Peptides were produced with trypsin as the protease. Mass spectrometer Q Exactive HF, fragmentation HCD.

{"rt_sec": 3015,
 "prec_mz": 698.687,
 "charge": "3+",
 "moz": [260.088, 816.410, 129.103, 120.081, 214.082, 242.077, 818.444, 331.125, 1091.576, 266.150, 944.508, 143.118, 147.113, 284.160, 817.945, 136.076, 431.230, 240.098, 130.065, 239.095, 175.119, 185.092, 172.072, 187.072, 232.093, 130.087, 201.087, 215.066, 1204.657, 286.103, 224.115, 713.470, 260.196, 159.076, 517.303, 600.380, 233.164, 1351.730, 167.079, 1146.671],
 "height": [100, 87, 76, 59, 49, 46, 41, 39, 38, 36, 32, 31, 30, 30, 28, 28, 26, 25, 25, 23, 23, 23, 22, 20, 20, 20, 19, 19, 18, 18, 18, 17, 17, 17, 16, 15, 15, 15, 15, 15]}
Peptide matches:
#1 (cam)-SDAEPSVFLFKPSDEQLK - 0.65
#2 SD(cam)AEPSVFLFKPSDEQLK - 0.05
Measured neutral mass: 2093.039 Da
Fragment assignments, assuming the first: 120.081 -> immonium F, 129.103 -> y1-H2O, 130.087 -> y1-NH3, 147.113 -> y1, 159.076 -> internal DA-CO, 185.092 -> internal PS, 187.072 -> internal DA, 201.087 -> internal AE, 232.093 -> a2, 242.077 -> b2-H2O, 260.088 -> b2, 260.196 -> y2, 266.150 -> internal PSV-H2O, 284.160 -> internal PSV, 331.125 -> b3, 431.230 -> internal PSVF, 517.303 -> y4, 816.410 -> y7, 817.945 -> y14^2, 818.444 -> y14^2 13C, 944.508 -> y8, 1091.576 -> y9, 1204.657 -> y10, 1351.730 -> y11